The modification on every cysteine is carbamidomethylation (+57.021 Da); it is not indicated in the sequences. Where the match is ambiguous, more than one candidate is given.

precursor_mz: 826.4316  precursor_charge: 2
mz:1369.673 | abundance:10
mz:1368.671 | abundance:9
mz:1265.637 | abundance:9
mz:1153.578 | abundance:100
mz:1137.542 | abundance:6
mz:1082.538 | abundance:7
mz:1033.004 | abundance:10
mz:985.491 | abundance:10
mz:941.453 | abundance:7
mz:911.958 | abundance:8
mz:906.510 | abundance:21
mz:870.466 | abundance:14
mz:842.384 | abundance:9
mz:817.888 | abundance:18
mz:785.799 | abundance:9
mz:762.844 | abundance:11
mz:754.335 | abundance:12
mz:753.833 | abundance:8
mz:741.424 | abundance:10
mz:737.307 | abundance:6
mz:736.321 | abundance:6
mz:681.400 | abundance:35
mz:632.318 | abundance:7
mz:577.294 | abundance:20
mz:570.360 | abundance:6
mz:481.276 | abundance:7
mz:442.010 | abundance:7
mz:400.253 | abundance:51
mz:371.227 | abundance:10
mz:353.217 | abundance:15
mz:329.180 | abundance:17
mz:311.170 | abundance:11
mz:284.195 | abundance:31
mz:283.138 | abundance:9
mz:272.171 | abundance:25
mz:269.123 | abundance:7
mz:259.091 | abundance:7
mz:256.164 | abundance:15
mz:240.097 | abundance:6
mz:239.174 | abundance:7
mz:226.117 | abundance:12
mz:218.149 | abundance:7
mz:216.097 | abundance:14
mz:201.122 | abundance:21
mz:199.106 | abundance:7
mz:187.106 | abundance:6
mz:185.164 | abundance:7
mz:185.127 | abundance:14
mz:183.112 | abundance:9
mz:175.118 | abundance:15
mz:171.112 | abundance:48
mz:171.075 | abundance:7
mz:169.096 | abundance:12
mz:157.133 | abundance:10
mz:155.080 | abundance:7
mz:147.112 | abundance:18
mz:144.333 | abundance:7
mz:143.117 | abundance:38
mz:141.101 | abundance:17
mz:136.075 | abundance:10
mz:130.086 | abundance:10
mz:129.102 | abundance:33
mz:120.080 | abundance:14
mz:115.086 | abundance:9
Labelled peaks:
1153.578 → y12+
400.253 → y4+
171.112 → b2+
143.117 → a2+
129.102 → y1-H2O+
284.195 → b3+
201.122 → internal IS
577.294 → y12++
147.112 → y1+
141.101 → internal PA-CO
329.180 → internal ISQ
353.217 → b4-H2O+
870.466 → y9+
216.097 → internal SQ
169.096 → internal PA
226.117 → internal QP
311.170 → internal ISQ-H2O
1369.673 → y14+ isotope
741.424 → y8+
371.227 → b4+
985.491 → y10+
130.086 → y1-NH3+
1368.671 → y14+
183.112 → internal IS-H2O
155.080 → internal PG
632.318 → y13-H2O++
481.276 → b5-H2O+
570.360 → y6+
First choice: AVISQPADEGNGLPGVK
How sure: fairly high, 90%
Mods: none; Theoretical neutral mass: 1650.8577 Da; Error: -5.5 ppm; Explained intensity: 60%; Bonds covered: 10 of 16; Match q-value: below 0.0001; From protein: Chromosome 19 open reading frame 47 (C19orf47, A0A671VY59); Species: Sparus aurata

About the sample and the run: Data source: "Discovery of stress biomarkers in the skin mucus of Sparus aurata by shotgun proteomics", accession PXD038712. Sampled organism(s): Sparus aurata. Conditions of this sample: material: skin mucus; treatment: hypoxia. Cleaved with trypsin. Instrument = Q Exactive.